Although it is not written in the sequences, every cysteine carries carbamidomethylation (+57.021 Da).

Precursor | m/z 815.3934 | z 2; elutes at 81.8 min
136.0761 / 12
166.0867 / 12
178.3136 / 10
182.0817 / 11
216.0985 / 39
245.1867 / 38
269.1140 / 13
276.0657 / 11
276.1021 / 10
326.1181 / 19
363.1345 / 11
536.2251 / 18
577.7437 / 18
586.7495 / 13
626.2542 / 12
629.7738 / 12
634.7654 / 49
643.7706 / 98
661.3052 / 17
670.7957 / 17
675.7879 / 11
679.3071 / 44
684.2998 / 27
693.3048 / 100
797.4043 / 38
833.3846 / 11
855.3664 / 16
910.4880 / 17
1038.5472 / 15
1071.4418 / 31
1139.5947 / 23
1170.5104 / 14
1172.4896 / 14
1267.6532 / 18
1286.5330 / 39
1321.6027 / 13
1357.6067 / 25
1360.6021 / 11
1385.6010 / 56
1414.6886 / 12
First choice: SQM[Oxidation]QTQISETNVIL + a sodium ion in place of a proton (+21.982 Da) (site open)
Conf.: strong, 90%
Source protein: Keratin, type II cytoskeletal 1 (KRT1, P04264); Protein's organism: Homo sapiens
Peak labels: 1385.6010 -> b12 | 216.0985 -> b2 | 1286.5330 -> b11 | 245.1867 -> y2 | 797.4043 -> y7 | 1071.4418 -> b9 | 1357.6067 -> a12 | 1139.5947 -> y10 | 1267.6532 -> y11 | 910.4880 -> y8 | 1038.5472 -> y9 | 1172.4896 -> b10 | 1321.6027 -> b12-64 | 1414.6886 -> y12 | 833.3846 -> b7 | 363.1345 -> b3

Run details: Taxon: Homo sapiens. Recorded for this sample: method: Orbitrap Fusion Lumos, chymotrypsin digest, EThcD. The proteins underwent chymotrypsin digestion. Fragmented using HCD.